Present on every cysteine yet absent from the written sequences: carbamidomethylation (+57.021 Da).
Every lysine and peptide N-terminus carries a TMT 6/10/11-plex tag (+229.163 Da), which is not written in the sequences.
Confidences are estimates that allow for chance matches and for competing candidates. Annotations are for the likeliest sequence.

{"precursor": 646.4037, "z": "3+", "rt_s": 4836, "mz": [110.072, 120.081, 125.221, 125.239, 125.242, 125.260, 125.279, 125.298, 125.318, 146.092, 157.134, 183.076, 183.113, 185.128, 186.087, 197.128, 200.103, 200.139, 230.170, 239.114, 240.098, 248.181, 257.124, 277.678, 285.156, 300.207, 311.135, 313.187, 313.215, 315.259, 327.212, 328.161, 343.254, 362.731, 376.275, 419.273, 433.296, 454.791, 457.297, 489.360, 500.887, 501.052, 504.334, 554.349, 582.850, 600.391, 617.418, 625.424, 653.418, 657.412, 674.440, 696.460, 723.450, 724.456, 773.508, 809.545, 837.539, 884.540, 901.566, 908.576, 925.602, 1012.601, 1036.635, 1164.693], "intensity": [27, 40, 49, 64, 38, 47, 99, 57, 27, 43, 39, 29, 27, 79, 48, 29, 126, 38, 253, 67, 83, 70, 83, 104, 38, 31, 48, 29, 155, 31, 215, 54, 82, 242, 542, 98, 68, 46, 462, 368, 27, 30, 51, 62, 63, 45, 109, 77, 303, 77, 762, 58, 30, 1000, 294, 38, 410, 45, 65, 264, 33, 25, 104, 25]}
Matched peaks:
376.275,y1 +K
489.360,y2 +L
617.418,y3 +Q
674.440,y4 +G
773.508,y5 +V
901.566,y6 +Q
343.254,b1 +L
457.297,b2 +N
554.349,b3 +P
653.418,b4 +V
724.456,b5 +A
837.539,b6 +L
908.576,b7 +A
1036.635,b8 +Q
1164.693,b9 +Q
600.391,y3-NH3
657.412,y4-NH3
884.540,y6-NH3
1012.601,y7-NH3
315.259,a1
625.424,a4
696.460,a5
809.545,a6
157.134,int(AL-CO)
185.128,int(AL)
186.087,int(GQ)
197.128,int(PV)
200.103,int(AQ)
257.124,int(QQ)
285.156,int(QVG)
313.187,int(LAQ)
328.161,int(AQQ)
230.170,cleaved tag
Best candidate: LNPVALAQQVGQLK (confident, 99%)
Monoisotopic mass: 1936.1875 Da
Cleavages seen: 13 of 13
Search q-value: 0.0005
Protein match: Dynactin 2 (p50) (DCTN2, A0A8C5D1U4)
Species: Gadus morhua
Observed mass: 1936.189 Da

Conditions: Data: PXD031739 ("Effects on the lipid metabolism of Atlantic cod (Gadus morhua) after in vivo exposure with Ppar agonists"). Species: Gadus morhua. Conditions of this sample: material: liver. For digestion, trypsin was used. MS instrument: Q Exactive | fragmentation: HCD.